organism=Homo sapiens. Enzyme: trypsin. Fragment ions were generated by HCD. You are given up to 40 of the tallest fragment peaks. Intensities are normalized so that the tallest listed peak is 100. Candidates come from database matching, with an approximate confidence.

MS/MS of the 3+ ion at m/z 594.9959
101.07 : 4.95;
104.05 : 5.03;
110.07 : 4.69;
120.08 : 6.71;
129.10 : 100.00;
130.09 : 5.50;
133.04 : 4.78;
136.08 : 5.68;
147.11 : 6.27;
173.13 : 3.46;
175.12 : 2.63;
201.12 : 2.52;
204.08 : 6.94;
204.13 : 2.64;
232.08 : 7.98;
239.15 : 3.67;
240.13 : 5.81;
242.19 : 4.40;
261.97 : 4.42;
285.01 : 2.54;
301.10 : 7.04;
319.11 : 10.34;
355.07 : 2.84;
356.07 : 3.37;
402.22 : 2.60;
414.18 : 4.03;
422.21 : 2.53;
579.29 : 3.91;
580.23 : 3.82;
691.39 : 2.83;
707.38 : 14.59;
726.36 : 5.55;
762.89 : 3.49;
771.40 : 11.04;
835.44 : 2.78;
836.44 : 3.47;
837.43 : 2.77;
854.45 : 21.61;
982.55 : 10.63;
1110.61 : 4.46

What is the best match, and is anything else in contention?
  LKC(+57.02)ASLQKFGERAFK 0.99

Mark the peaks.
| m/z | ion |
|---|---|
| 101.07 | imm(Q) |
| 120.08 | imm(F) |
| 129.10 | y1-18 |
| 130.09 | y1-17 |
| 133.04 | imm(C(cam)) |
| 147.11 | y1 |
| 242.19 | b2 |
| 301.10 | internal C(+57.02)AS-18 |
| 319.11 | internal C(+57.02)AS |
| 402.22 | b3 |
| 691.39 | y12^2 |
| 707.38 | y6 |
| 762.89 | y13-17^2 |
| 771.40 | y13^2 |
| 835.44 | y14^2 |
| 836.44 | y7-18 |
| 837.43 | y7-17 |
| 854.45 | y7 |
| 982.55 | y8 |
| 1110.61 | y9 |

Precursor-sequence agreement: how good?
The calculated m/z comes out at 594.9943, for an error of +2.7 ppm.

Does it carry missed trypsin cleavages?
3, after K2, K8 and R12.

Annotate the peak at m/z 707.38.
The peak at m/z 707.38 comes from y6, that is, the last 6 residues (GERAFK), charge 1+.

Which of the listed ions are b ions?
b2 and b3.